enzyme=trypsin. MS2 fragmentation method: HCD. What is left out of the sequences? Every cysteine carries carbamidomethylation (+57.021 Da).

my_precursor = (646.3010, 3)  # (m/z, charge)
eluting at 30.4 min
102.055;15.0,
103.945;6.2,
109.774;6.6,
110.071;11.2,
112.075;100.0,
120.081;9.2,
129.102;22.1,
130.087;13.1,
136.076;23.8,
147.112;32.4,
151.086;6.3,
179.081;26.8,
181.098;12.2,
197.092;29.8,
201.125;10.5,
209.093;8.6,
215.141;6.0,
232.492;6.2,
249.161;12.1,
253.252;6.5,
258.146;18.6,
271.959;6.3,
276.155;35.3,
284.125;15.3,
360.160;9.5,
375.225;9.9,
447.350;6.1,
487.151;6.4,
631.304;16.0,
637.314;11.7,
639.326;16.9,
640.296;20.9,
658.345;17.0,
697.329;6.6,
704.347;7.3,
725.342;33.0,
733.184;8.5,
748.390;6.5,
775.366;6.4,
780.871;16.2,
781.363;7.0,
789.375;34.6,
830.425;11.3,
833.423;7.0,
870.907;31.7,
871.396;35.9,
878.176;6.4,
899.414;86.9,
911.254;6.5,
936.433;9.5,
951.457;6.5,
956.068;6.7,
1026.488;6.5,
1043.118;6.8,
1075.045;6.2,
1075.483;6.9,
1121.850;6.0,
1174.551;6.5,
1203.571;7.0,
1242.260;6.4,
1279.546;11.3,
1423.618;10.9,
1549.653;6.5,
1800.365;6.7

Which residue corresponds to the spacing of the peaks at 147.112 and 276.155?
The gap equals 129.043 and corresponds to glutamate (E), which has a residue mass of 129.043.

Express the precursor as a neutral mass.
(m/z − 1.00728) × 3 = 1935.881 Da.

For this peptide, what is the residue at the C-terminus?
K (lysine).

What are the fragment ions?
147.112 = y1, 276.155 = y2, 375.225 = y3, 658.345 = y6, 639.326 = y11++, 725.342 = y13++, 789.375 = y14++, 870.907 = y15++, 899.414 = y16++, 197.092 = b2, 360.160 = b3, 1279.546 = b11, 129.102 = y1-H2O, 130.087 = y1-NH3, 258.146 = y2-H2O, 1203.571 = y10-NH3, 780.871 = y14-NH3++, 179.081 = b2-H2O, 112.075 = a1, 640.296 = precursor-H2O+++, 284.125 = int PGE, 102.055 = Imm-E, 120.081 = Imm-F, 136.076 = Imm-Y

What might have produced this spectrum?
[Acetyl]-PGYQGDGFRCVPGEVEK
ID confidence: 0.99

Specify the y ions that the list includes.
y1, y2, y3, y6, y11, y13, y14, y15 and y16.